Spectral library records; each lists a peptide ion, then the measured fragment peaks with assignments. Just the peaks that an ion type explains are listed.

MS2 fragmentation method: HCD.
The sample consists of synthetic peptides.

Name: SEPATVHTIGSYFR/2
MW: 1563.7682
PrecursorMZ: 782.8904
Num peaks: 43
110.0705 10 imm(H)
141.1012 6 int. PA-28
169.0965 16 int. PA
175.1180 10 y1
189.0859 13 a2
217.0813 16 b2
237.1330 6 int. VH
252.1328 24 int. PAT-18
270.1445 31 int. PAT
314.1341 8 b3
322.1872 4 y2
369.2126 7 int. PATV
385.1689 5 b4
468.2083 13 b5-18
481.7448 12 y8-18(2+)
486.2213 9 b5
490.7467 16 y8(2+)
506.2696 8 int. PATVH
540.2797 5 y9(2+)
567.2823 6 b6-18
572.2861 3 y4
581.8066 7 y10-18(2+)
585.2873 5 b6
590.8103 11 y10(2+)
626.3281 4 y11(2+)
629.3015 26 y5
665.8480 31 y12-18(2+)
674.8520 77 y12(2+)
694.3488 4 a7
722.3475 3 b7
730.3722 6 y13-18(2+)
742.3888 28 y6
773.8922 5 p-18(2+)
825.4091 4 y7-18
843.4315 52 y7
936.4717 4 b9
962.4768 8 y8-18
963.4684 6 y8-17
980.4927 100 y8
1079.5616 27 y9
1180.6090 20 y10
1251.6323 10 y11
1348.6873 22 y12
Posterior probability: 0.99

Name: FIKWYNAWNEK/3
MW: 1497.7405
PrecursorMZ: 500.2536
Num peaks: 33
120.0808 100 imm(F)
129.1022 61 y1-18
130.0655 12 y2-17(2+)
130.0856 7 y1-17
136.0758 36 imm(Y)
147.1129 13 y1
159.0917 25 imm(W)
233.1647 53 a2
242.1854 7 int. IK
244.0917 5 int. NE
258.1468 11 y2-18
261.1593 8 b2
276.1553 8 y2
280.1305 5 y4-17(2+)
301.1276 4 int. WN
373.1727 11 y3-17
390.1978 36 y3
428.2654 4 int. IKW
559.2543 5 y4-17
575.3362 7 b4
576.2744 40 y4
611.2844 11 y9-17(2+)
619.8019 27 y9(2+)
647.3140 28 y5
676.3452 6 y10(2+)
710.4000 4 a5
738.3897 8 b5
744.3242 6 y6-17
761.3633 17 y6
907.4006 5 y7-17
924.4205 20 y7
1093.4724 12 y8-17
1110.5067 20 y8
Posterior probability: 0.99